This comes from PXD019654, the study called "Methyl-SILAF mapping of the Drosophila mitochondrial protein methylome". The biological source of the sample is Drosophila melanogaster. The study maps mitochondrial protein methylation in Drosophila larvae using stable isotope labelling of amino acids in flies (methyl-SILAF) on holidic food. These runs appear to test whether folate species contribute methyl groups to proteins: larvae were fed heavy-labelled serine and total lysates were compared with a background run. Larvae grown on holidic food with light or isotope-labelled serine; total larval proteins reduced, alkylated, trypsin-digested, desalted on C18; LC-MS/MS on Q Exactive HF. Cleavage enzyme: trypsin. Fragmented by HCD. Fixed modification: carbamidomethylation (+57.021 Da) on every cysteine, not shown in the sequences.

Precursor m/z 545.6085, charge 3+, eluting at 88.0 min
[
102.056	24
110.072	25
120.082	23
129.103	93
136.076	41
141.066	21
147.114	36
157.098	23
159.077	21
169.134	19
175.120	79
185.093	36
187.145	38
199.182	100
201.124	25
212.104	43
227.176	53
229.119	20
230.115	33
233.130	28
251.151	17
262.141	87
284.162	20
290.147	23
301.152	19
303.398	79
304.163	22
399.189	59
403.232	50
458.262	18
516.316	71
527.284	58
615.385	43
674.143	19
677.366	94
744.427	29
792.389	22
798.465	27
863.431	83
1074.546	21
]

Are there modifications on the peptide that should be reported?
No modification to report.

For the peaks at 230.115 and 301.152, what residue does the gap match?
The gap is 71.037, which matches alanine (A), residue mass 71.037.

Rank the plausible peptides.
  ASAAPYGDGTEVLVER | confident

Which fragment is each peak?
102.056	immonium E
136.076	immonium Y
141.066	b2-H2O
159.077	b2
175.120	y1
212.104	b3-H2O
230.115	b3
301.152	b4
304.163	y2
403.232	y3
516.316	y4
615.385	y5
744.427	y6
1074.546	y10

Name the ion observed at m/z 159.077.
That's b2 at m/z 159.077, in other words the first 2 residues (AS), charge 1+.

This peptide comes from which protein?
SD19268p (Dmel\CG8778, A1Z934), residues 26 to 41.